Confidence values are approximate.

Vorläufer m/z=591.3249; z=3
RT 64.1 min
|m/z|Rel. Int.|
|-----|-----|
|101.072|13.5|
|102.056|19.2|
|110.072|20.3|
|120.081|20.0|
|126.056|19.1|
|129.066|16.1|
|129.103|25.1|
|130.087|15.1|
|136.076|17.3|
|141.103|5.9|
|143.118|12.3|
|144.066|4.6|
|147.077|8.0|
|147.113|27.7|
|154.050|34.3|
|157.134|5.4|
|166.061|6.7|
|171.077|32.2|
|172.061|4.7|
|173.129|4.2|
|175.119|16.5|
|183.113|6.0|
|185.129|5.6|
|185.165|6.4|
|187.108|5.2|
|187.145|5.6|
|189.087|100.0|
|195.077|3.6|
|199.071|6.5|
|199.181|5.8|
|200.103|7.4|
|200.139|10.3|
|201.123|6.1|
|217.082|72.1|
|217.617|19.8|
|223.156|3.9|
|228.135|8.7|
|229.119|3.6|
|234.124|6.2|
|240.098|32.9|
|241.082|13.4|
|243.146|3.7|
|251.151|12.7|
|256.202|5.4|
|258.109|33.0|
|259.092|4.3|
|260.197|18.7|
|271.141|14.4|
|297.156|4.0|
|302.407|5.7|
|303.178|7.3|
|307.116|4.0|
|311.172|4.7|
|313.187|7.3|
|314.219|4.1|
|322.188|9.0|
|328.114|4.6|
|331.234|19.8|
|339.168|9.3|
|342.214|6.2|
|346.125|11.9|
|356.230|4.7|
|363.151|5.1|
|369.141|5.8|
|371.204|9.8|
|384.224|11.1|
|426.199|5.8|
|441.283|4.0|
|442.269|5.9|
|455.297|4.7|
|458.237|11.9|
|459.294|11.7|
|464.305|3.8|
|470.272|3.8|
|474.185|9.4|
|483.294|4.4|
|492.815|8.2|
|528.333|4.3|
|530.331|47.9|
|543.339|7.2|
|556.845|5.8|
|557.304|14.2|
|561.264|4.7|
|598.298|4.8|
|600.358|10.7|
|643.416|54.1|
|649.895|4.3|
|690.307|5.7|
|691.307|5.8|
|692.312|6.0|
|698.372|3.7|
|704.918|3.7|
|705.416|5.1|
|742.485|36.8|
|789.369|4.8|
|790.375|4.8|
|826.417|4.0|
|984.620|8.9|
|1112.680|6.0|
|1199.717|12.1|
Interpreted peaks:
| m/z | ion |
|---|---|
| 147.113 | y1 +K |
| 260.197 | y2 +L |
| 331.234 | y3 +A |
| 459.294 | y4 +Q |
| 530.331 | y5 +A |
| 643.416 | y6 +I |
| 742.485 | y7 +V |
| 984.620 | y8 +K[+114.0429] |
| 492.815 | y8(2+) |
| 528.333 | y9(2+) +A |
| 1112.680 | y10 +G |
| 556.845 | y10(2+) |
| 1199.717 | y11 +S |
| 600.358 | y11(2+) |
| 649.895 | y12(2+) +V |
| 217.082 | b2 +SE |
| 346.125 | b3 +E |
| 474.185 | b4 +Q |
| 129.103 | y1-18 |
| 130.087 | y1-17 |
| 441.283 | y4-18 |
| 442.269 | y4-17 |
| 704.918 | y13-18(2+) |
| 705.416 | y13-17(2+) |
| 199.071 | b2-18 |
| 328.114 | b3-18 |
| 189.087 | a2 |
| 129.066 | internal-GA |
| 157.134 | internal-IA-28 |
| 185.129 | internal-IA |
| 187.108 | internal-VS |
| 200.103 | internal-AQ |
| 200.139 | internal-QV-28 |
| 228.135 | internal-QV |
| 240.098 | internal-EQ-18 |
| 241.082 | internal-EE-18 |
| 258.109 | internal-EQ |
| 259.092 | internal-EE |
| 271.141 | internal-AQA |
| 313.187 | internal-IAQ |
| 314.219 | internal-K[+114.0429]V-28 |
| 342.214 | internal-K[+114.0429]V |
| 371.204 | internal-GAK[+114.0429] |
| 384.224 | internal-IAQA |
| 455.297 | internal-K[+114.0429]VI |
| 458.237 | internal-SGAK[+114.0429] |
| 470.272 | internal-GAK[+114.0429]V |
| 101.072 | immonium Q |
| 102.056 | immonium E |
Likeliest peptide: SEEQVSGAK[+114.0429]VIAQALK [secure]
Modified residues: a diglycine remnant of ubiquitin on K9
Formula: C75H130N22O27
Theoretical neutral mass: 1770.9476 Da
Precursor mass error: +3.0 ppm
Matched intensity: 64%
Backbone bonds with an ion: 14 of 15
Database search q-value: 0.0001
Source protein: 2-hydroxyacyl-CoA lyase 1 (HACL1, Q9UJ83)
Protein's organism: Homo sapiens
Precursor neutral mass: 1770.953 Da
Stretches of unproven order: S1-E2

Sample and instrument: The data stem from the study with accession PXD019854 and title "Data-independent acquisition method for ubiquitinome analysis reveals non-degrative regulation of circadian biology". The specimen is from Homo sapiens. Experimental condition: strain: U2OS; material: cells; treatment: MG132 (proteasome inhibitor); dose: 10 µM; time: 4 h; medium: DMEM with 10% fetal bovine serum; extract: diGly (K-ε-GG) antibody enrichment; fraction: pool P2. Enzyme used for proteolysis: trypsin. Mass spectrometer Q Exactive, fragmentation HCD.